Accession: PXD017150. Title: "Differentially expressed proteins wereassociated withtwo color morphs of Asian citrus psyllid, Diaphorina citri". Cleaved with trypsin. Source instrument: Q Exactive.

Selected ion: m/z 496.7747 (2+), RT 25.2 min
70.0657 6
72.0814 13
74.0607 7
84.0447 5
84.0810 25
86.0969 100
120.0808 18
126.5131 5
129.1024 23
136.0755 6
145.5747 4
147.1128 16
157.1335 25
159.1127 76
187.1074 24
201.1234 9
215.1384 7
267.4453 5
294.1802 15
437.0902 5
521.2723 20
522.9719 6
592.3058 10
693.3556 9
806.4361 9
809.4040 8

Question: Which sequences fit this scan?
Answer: SVLTAPGGYK
Match confidence: 99%

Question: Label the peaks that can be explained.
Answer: 70.0657 is Imm-P; 72.0814 is Imm-V; 74.0607 is Imm-T; 84.0810 is Imm-K-NH3; 86.0969 is Imm-L/I; 129.1024 is y1-H2O; 136.0755 is Imm-Y; 147.1128 is y1; 159.1127 is a2; 187.1074 is b2; 215.1384 is internal LT; 521.2723 is y5; 592.3058 is y6; 693.3556 is y7; 806.4361 is y8

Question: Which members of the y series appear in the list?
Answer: y1, y5, y6, y7 and y8.

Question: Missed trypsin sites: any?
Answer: It has none.

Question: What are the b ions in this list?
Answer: b2.